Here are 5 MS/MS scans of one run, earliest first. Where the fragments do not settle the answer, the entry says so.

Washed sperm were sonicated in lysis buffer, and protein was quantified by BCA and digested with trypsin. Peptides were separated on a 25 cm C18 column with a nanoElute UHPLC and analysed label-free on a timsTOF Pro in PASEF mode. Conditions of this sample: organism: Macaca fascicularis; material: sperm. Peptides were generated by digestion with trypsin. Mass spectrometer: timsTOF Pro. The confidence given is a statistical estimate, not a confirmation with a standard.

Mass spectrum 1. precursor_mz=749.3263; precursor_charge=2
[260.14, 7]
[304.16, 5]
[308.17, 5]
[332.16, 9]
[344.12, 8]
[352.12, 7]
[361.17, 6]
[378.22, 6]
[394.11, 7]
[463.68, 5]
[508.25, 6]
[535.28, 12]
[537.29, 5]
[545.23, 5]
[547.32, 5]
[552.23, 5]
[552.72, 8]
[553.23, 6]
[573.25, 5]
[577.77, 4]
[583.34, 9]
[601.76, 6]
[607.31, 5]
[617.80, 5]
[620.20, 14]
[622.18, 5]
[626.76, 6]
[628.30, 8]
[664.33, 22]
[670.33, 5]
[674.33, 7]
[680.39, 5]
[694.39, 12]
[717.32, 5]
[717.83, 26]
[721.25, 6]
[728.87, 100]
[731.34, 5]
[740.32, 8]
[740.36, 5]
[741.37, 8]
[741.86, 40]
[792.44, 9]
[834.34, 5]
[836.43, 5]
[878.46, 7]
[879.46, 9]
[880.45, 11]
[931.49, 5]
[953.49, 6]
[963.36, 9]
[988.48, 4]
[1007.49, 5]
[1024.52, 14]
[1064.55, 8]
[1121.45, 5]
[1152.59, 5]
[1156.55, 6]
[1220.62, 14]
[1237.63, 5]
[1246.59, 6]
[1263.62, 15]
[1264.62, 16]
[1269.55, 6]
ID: PMDM[+15.9949]ETIEASVMK - 0.99
Peak annotations:
[260.14, 7] "y2-H2O"
[304.16, 5] "unknown"
[308.17, 5] "unknown"
[332.16, 9] "unknown"
[344.12, 8] "b3"
[352.12, 7] "unknown"
[361.17, 6] "unknown"
[378.22, 6] "unknown"
[394.11, 7] "unknown"
[463.68, 5] "unknown"
[508.25, 6] "unknown"
[535.28, 12] "y5"
[537.29, 5] "unknown"
[545.23, 5] "unknown"
[547.32, 5] "unknown"
[552.23, 5] "unknown"
[552.72, 8] "unknown"
[553.23, 6] "unknown"
[573.25, 5] "unknown"
[577.77, 4] "y10²⁺"
[583.34, 9] "unknown"
[601.76, 6] "unknown"
[607.31, 5] "unknown"
[617.80, 5] "unknown"
[620.20, 14] "b5"
[622.18, 5] "unknown"
[626.76, 6] "y11-NH3²⁺"
[628.30, 8] "unknown"
[664.33, 22] "y6"
[670.33, 5] "unknown"
[674.33, 7] "unknown"
[680.39, 5] "unknown"
[694.39, 12] "unknown"
[717.32, 5] "prec-CH4SO²⁺"
[717.83, 26] "unknown"
[721.25, 6] "b6"
[728.87, 100] "unknown"
[731.34, 5] "unknown"
[740.32, 8] "prec-H2O²⁺"
[740.36, 5] "unknown"
[741.37, 8] "unknown"
[741.86, 40] "unknown"
[792.44, 9] "unknown"
[834.34, 5] "unknown"
[836.43, 5] "unknown"
[878.46, 7] "y8"
[879.46, 9] "unknown"
[880.45, 11] "unknown"
[931.49, 5] "unknown"
[953.49, 6] "unknown"
[963.36, 9] "b8"
[988.48, 4] "unknown"
[1007.49, 5] "y9"
[1024.52, 14] "unknown"
[1064.55, 8] "unknown"
[1121.45, 5] "b10"
[1152.59, 5] "unknown"
[1156.55, 6] "unknown"
[1220.62, 14] "unknown"
[1237.63, 5] "unknown"
[1246.59, 6] "unknown"
[1263.62, 15] "unknown"
[1264.62, 16] "unknown"
[1269.55, 6] "y11"

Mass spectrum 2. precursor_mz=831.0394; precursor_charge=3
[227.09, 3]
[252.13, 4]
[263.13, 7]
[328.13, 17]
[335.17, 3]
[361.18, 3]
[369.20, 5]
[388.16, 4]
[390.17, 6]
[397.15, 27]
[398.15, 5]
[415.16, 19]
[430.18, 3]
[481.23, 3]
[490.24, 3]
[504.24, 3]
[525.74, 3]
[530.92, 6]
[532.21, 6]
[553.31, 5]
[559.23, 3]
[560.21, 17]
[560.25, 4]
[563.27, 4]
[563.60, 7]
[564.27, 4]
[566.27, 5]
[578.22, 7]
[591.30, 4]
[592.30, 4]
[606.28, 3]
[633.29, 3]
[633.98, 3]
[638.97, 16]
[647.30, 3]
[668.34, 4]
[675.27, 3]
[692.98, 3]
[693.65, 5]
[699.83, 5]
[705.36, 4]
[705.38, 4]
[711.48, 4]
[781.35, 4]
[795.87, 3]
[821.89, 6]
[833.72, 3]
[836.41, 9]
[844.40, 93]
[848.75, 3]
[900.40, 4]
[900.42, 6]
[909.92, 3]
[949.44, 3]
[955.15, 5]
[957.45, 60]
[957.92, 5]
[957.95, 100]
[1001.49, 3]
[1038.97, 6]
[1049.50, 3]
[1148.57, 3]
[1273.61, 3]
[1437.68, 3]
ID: C[+39.9949]LASYPEPPGYTFEEVDALGHR - 0.40
Peak annotations:
[227.09, 3] "unknown"
[252.13, 4] "internal-PPG"
[263.13, 7] "unknown"
[328.13, 17] "b3"
[335.17, 3] "unknown"
[361.18, 3] "unknown"
[369.20, 5] "y3"
[388.16, 4] "unknown"
[390.17, 6] "unknown"
[397.15, 27] "b4-H2O"
[398.15, 5] "unknown"
[415.16, 19] "b4"
[430.18, 3] "unknown"
[481.23, 3] "unknown"
[490.24, 3] "unknown"
[504.24, 3] "y9-H2O²⁺"
[525.74, 3] "unknown"
[530.92, 6] "unknown"
[532.21, 6] "unknown"
[553.31, 5] "y5"
[559.23, 3] "unknown"
[560.21, 17] "b5-H2O"
[560.25, 4] "unknown"
[563.27, 4] "unknown"
[563.60, 7] "unknown"
[564.27, 4] "unknown"
[566.27, 5] "unknown"
[578.22, 7] "b5"
[591.30, 4] "unknown"
[592.30, 4] "unknown"
[606.28, 3] "unknown"
[633.29, 3] "unknown"
[633.98, 3] "unknown"
[638.97, 16] "unknown"
[647.30, 3] "unknown"
[668.34, 4] "y6"
[675.27, 3] "b6"
[692.98, 3] "unknown"
[693.65, 5] "unknown"
[699.83, 5] "unknown"
[705.36, 4] "unknown"
[705.38, 4] "unknown"
[711.48, 4] "unknown"
[781.35, 4] "unknown"
[795.87, 3] "y14²⁺"
[821.89, 6] "unknown"
[833.72, 3] "unknown"
[836.41, 9] "unknown"
[844.40, 93] "y15²⁺"
[848.75, 3] "unknown"
[900.40, 4] "y16-NH3²⁺"
[900.42, 6] "unknown"
[909.92, 3] "unknown"
[949.44, 3] "unknown"
[955.15, 5] "unknown"
[957.45, 60] "y17²⁺"
[957.92, 5] "unknown"
[957.95, 100] "y17²⁺ isotope"
[1001.49, 3] "unknown"
[1038.97, 6] "y18²⁺"
[1049.50, 3] "unknown"
[1148.57, 3] "unknown"
[1273.61, 3] "y11"
[1437.68, 3] "unknown"

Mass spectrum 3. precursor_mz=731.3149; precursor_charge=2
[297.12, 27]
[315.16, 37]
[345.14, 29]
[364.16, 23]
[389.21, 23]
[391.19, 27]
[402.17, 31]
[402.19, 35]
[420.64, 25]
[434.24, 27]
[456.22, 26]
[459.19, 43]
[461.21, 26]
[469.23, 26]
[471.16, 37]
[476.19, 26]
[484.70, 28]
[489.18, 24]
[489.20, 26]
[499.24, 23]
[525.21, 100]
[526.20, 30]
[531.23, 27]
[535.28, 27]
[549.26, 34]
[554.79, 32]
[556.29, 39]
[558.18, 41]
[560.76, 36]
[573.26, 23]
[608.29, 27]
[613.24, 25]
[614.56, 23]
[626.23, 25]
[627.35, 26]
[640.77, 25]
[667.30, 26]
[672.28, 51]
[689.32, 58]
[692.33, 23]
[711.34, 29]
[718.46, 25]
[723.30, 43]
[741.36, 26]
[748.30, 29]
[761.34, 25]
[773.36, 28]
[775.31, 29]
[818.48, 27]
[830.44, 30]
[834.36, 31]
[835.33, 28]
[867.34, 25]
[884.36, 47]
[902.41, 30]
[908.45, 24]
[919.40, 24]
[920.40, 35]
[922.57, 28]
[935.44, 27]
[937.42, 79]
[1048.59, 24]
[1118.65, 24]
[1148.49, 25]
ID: SLNFSSATEPMMF - 0.45
Peak annotations:
[297.12, 27] "y2"
[315.16, 37] "unknown"
[345.14, 29] "unknown"
[364.16, 23] "unknown"
[389.21, 23] "unknown"
[391.19, 27] "unknown"
[402.17, 31] "unknown"
[402.19, 35] "unknown"
[420.64, 25] "unknown"
[434.24, 27] "unknown"
[456.22, 26] "unknown"
[459.19, 43] "unknown"
[461.21, 26] "unknown"
[469.23, 26] "unknown"
[471.16, 37] "unknown"
[476.19, 26] "unknown"
[484.70, 28] "unknown"
[489.18, 24] "unknown"
[489.20, 26] "unknown"
[499.24, 23] "unknown"
[525.21, 100] "y4"
[526.20, 30] "unknown"
[531.23, 27] "unknown"
[535.28, 27] "unknown"
[549.26, 34] "b5"
[554.79, 32] "unknown"
[556.29, 39] "unknown"
[558.18, 41] "unknown"
[560.76, 36] "unknown"
[573.26, 23] "unknown"
[608.29, 27] "unknown"
[613.24, 25] "unknown"
[614.56, 23] "unknown"
[626.23, 25] "unknown"
[627.35, 26] "unknown"
[640.77, 25] "unknown"
[667.30, 26] "unknown"
[672.28, 51] "unknown"
[689.32, 58] "b7-H2O"
[692.33, 23] "unknown"
[711.34, 29] "unknown"
[718.46, 25] "unknown"
[723.30, 43] "unknown"
[741.36, 26] "unknown"
[748.30, 29] "unknown"
[761.34, 25] "unknown"
[773.36, 28] "unknown"
[775.31, 29] "unknown"
[818.48, 27] "unknown"
[830.44, 30] "unknown"
[834.36, 31] "unknown"
[835.33, 28] "unknown"
[867.34, 25] "unknown"
[884.36, 47] "unknown"
[902.41, 30] "unknown"
[908.45, 24] "unknown"
[919.40, 24] "b9-H2O"
[920.40, 35] "b9-NH3"
[922.57, 28] "unknown"
[935.44, 27] "unknown"
[937.42, 79] "b9"
[1048.59, 24] "unknown"
[1118.65, 24] "unknown"
[1148.49, 25] "b11-NH3"

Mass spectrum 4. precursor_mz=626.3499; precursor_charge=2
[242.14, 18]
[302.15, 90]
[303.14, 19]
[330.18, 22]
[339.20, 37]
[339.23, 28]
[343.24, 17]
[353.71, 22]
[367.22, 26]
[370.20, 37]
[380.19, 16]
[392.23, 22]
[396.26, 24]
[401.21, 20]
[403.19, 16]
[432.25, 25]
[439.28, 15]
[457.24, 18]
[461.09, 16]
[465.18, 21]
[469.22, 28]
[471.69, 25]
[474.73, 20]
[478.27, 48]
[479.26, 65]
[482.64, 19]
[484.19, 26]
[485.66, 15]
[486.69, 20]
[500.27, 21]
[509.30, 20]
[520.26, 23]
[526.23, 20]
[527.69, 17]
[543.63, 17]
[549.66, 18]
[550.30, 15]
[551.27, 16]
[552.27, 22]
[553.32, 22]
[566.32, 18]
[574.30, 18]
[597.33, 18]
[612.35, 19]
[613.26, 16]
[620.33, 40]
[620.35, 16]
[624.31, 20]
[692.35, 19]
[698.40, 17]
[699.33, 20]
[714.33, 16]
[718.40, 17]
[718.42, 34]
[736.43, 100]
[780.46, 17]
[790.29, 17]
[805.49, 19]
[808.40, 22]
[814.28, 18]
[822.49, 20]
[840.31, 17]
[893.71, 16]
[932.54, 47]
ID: QPIGVAAVITPW - 0.65
Peak annotations:
[242.14, 18] "unknown"
[302.15, 90] "y2"
[303.14, 19] "unknown"
[330.18, 22] "unknown"
[339.20, 37] "b3"
[339.23, 28] "unknown"
[343.24, 17] "unknown"
[353.71, 22] "unknown"
[367.22, 26] "unknown"
[370.20, 37] "unknown"
[380.19, 16] "unknown"
[392.23, 22] "unknown"
[396.26, 24] "unknown"
[401.21, 20] "unknown"
[403.19, 16] "y3"
[432.25, 25] "unknown"
[439.28, 15] "unknown"
[457.24, 18] "unknown"
[461.09, 16] "unknown"
[465.18, 21] "unknown"
[469.22, 28] "unknown"
[471.69, 25] "unknown"
[474.73, 20] "unknown"
[478.27, 48] "unknown"
[479.26, 65] "unknown"
[482.64, 19] "unknown"
[484.19, 26] "unknown"
[485.66, 15] "unknown"
[486.69, 20] "unknown"
[500.27, 21] "unknown"
[509.30, 20] "internal-PIGVAA"
[520.26, 23] "unknown"
[526.23, 20] "unknown"
[527.69, 17] "unknown"
[543.63, 17] "unknown"
[549.66, 18] "unknown"
[550.30, 15] "unknown"
[551.27, 16] "unknown"
[552.27, 22] "unknown"
[553.32, 22] "unknown"
[566.32, 18] "b6"
[574.30, 18] "unknown"
[597.33, 18] "y5-H2O"
[612.35, 19] "unknown"
[613.26, 16] "unknown"
[620.33, 40] "b7-NH3"
[620.35, 16] "unknown"
[624.31, 20] "unknown"
[692.35, 19] "unknown"
[698.40, 17] "unknown"
[699.33, 20] "unknown"
[714.33, 16] "unknown"
[718.40, 17] "unknown"
[718.42, 34] "b8-H2O"
[736.43, 100] "b8"
[780.46, 17] "unknown"
[790.29, 17] "unknown"
[805.49, 19] "unknown"
[808.40, 22] "unknown"
[814.28, 18] "unknown"
[822.49, 20] "unknown"
[840.31, 17] "unknown"
[893.71, 16] "unknown"
[932.54, 47] "b10-H2O"

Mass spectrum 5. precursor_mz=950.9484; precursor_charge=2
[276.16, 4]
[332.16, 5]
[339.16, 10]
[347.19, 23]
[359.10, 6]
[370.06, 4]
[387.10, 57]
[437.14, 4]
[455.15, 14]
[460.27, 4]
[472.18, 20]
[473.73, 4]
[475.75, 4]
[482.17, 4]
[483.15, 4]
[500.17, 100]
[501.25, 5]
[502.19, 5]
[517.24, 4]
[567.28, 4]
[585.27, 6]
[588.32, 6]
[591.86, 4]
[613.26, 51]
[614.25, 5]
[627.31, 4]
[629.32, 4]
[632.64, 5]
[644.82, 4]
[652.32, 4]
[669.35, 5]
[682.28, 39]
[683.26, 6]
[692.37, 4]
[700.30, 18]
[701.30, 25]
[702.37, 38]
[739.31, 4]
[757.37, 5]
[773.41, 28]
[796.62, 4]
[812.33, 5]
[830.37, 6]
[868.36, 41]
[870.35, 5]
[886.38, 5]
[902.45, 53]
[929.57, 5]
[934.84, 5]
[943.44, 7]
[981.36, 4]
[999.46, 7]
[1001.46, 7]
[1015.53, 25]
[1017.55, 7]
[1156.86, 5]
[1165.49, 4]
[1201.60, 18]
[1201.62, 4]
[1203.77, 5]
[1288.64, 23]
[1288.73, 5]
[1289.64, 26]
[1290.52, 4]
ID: C[+57.0215]N[-17.0265]ELLSWLEANQLAEK - 0.75
Peak annotations:
[276.16, 4] "y2"
[332.16, 5] "unknown"
[339.16, 10] "unknown"
[347.19, 23] "y3"
[359.10, 6] "a3"
[370.06, 4] "b3-NH3"
[387.10, 57] "b3"
[437.14, 4] "unknown"
[455.15, 14] "unknown"
[460.27, 4] "y4"
[472.18, 20] "a4"
[473.73, 4] "unknown"
[475.75, 4] "unknown"
[482.17, 4] "b4-H2O"
[483.15, 4] "b4-NH3"
[500.17, 100] "b4"
[501.25, 5] "unknown"
[502.19, 5] "unknown"
[517.24, 4] "unknown"
[567.28, 4] "unknown"
[585.27, 6] "a5"
[588.32, 6] "y5"
[591.86, 4] "unknown"
[613.26, 51] "b5"
[614.25, 5] "unknown"
[627.31, 4] "unknown"
[629.32, 4] "unknown"
[632.64, 5] "unknown"
[644.82, 4] "y11²⁺"
[652.32, 4] "unknown"
[669.35, 5] "unknown"
[682.28, 39] "b6-H2O"
[683.26, 6] "b6-NH3"
[692.37, 4] "y12-H2O²⁺"
[700.30, 18] "b6"
[701.30, 25] "unknown"
[702.37, 38] "y6"
[739.31, 4] "unknown"
[757.37, 5] "unknown"
[773.41, 28] "y7"
[796.62, 4] "unknown"
[812.33, 5] "unknown"
[830.37, 6] "unknown"
[868.36, 41] "b7-H2O"
[870.35, 5] "unknown"
[886.38, 5] "b7"
[902.45, 53] "y8"
[929.57, 5] "unknown"
[934.84, 5] "unknown"
[943.44, 7] "unknown"
[981.36, 4] "unknown"
[999.46, 7] "b8"
[1001.46, 7] "unknown"
[1015.53, 25] "y9"
[1017.55, 7] "unknown"
[1156.86, 5] "unknown"
[1165.49, 4] "unknown"
[1201.60, 18] "unknown"
[1201.62, 4] "y10"
[1203.77, 5] "unknown"
[1288.64, 23] "y11"
[1288.73, 5] "unknown"
[1289.64, 26] "y11 isotope"
[1290.52, 4] "unknown"